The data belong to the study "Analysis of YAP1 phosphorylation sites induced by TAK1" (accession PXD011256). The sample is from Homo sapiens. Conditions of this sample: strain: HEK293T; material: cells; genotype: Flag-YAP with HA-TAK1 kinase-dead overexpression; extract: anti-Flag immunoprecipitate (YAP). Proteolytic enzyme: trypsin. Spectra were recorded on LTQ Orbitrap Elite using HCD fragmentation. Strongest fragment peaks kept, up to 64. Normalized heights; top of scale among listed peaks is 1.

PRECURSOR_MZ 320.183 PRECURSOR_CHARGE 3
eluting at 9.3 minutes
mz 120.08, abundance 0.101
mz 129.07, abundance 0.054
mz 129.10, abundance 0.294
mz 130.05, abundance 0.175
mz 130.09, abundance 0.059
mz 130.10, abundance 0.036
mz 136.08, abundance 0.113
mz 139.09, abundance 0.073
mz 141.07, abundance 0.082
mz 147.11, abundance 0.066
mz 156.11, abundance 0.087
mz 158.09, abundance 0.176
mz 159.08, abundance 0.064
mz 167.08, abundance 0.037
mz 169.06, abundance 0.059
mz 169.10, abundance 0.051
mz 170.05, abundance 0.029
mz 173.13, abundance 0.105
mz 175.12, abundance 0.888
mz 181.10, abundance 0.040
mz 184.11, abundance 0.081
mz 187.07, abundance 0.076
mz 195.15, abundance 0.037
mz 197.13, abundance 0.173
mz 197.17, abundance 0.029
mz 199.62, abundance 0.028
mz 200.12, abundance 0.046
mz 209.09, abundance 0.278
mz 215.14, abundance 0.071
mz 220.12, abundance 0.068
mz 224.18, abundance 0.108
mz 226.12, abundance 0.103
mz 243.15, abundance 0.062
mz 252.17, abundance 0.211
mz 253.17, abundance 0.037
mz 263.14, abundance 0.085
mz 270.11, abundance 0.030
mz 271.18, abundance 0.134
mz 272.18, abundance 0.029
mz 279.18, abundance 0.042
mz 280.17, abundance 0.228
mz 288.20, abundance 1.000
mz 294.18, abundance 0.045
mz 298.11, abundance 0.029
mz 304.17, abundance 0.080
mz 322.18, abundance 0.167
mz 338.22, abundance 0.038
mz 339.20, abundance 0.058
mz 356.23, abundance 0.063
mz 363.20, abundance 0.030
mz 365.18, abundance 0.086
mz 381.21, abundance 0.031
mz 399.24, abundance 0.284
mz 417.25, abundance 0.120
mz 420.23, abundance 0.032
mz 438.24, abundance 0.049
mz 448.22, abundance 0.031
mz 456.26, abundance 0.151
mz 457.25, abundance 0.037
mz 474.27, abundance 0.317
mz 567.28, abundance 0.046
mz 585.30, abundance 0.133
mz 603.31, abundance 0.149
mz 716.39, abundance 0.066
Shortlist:
1) NKLEGEIR - firm, 99%
Modified residues: none | Theoretical neutral mass: 957.5243 Da | Share of listed intensity explained: 54% | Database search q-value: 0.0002 | Neutral mass: 957.527 Da
Marked peaks: 158.09 (y(1)-17); 159.08 (EG-28 internal); 169.06 (EG-18 internal); 175.12 (y(1)); 187.07 (EG internal); 200.12 (y(3)-18^2); 226.12 (b(2)-17); 243.15 (b(2)); 263.14 (b(5)-17^2); 271.18 (y(2)-17); 288.20 (y(2)); 338.22 (b(3)-18); 339.20 (b(3)-17); 356.23 (b(3)); 399.24 (y(3)-18); 417.25 (y(3)); 456.26 (y(4)-18); 474.27 (y(4)); 585.30 (y(5)-18); 603.31 (y(5)); 716.39 (y(6))